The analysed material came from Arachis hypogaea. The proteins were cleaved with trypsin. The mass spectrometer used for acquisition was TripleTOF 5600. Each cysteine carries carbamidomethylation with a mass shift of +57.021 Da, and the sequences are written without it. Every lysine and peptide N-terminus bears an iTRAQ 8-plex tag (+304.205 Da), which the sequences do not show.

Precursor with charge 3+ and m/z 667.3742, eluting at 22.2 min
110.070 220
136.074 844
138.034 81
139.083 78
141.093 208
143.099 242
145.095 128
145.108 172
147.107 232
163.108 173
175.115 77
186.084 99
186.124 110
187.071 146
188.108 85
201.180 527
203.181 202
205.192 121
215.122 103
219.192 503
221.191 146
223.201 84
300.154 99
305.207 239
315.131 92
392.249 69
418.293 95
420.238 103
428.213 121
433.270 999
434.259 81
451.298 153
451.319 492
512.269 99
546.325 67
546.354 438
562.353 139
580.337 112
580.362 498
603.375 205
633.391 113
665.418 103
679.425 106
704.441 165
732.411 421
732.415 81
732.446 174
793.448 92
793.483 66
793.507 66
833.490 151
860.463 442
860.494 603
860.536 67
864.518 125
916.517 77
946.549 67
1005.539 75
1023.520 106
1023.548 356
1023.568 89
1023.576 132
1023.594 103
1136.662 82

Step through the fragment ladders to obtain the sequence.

With m/z 667.3742 and charge 3+, the precursor has a neutral mass of 1999.101 Da.

Here is the y series, read from the C-terminus and starting from water plus a proton (19.018):
y1 451.319: +432.301 = K(+304.21)
y2 580.362: +129.043 = E
y3 679.425: +99.063 = V
y4 793.483: +114.058 = N
y5 864.518: +71.035 = A
What is left from the last y ion to MH+: 1135.59 = a gap (residues unknown)

b ions read from the N-terminal end; the starting point is a proton (1.007):
b1 433.270: +432.263 = Q with the terminal +304.21
b2 546.354: +113.084 = L/I
b3 603.375: +57.021 = G
b4 732.415: +129.040 = E
b5 860.463: +128.048 = Q

Between the cleavages of b 860.463 and y 864.518, by the precursor mass: 276.13 = a gap that could be L/I + Y

These singly charged ions give only part of the sequence: QLGEQ(276.13 Da)ANVEK. L is written for L/I.

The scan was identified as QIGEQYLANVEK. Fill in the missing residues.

276.13: YL, 276.147 by calculation
The peptide's calculated mass is 1999.120 Da.

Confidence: firm, 99%
Peaks accounted for:
451.319: y1
580.362: y2
679.425: y3
793.483: y4
864.518: y5
433.270: b1
546.354: b2
603.375: b3
732.415: b4
860.463: b5
1023.548: b6
562.353: y2-H2O
1005.539: b6-H2O
300.154: IGE internal
315.131: GEQ internal
428.213: IGEQ internal
136.074: immonium Y